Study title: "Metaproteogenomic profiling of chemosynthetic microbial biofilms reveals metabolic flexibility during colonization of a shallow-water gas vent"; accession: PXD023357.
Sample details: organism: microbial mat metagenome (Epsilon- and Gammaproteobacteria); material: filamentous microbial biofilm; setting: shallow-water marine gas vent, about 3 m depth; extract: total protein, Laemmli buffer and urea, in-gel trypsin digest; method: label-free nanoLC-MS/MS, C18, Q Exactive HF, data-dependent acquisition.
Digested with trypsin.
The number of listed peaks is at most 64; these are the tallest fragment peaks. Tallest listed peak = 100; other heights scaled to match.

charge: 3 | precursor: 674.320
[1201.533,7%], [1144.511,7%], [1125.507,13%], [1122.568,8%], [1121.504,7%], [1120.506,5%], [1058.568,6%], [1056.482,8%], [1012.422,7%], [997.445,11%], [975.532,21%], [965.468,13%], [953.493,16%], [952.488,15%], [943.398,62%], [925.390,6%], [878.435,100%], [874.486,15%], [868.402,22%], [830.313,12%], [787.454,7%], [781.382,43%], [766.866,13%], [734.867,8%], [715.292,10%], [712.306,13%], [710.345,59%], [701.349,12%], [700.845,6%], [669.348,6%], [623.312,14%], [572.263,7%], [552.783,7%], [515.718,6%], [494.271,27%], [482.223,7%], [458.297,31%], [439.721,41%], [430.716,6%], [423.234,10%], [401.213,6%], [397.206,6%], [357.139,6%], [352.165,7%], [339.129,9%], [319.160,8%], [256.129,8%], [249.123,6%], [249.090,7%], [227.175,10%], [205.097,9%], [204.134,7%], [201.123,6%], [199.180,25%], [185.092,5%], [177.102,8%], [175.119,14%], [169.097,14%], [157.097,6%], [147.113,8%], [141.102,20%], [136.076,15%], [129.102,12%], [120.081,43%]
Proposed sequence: IPGETNTDDLSPASEAFTR - near certain, 99%
Formula: C85H133N23O34 | Monoisotopic mass: 2019.9385 Da | Stretches of unproven order: I1-E4, T5-D9, F17-T18
Fragment annotation:
| m/z | ion |
|---|---|
| 175.12 | y1 |
| 423.23 | y3 |
| 494.27 | y4 |
| 623.31 | y5 |
| 710.35 | y6 |
| 781.38 | y7 |
| 878.44 | y8 |
| 439.72 | y8²⁺ |
| 965.47 | y9 |
| 397.21 | b4 |
| 943.40 | b9 |
| 1056.48 | b10 |
| 430.72 | y8-H2O²⁺ |
| 925.39 | b9-H2O |
| 1125.51 | b11-H2O |
| 141.10 | PA-CO internal |
| 157.10 | SP-CO internal |
| 169.10 | PA internal |
| 185.09 | SP internal |
| 201.12 | LS internal |
| 249.12 | FT internal |
| 256.13 | SPA internal |
| 120.08 | imm F |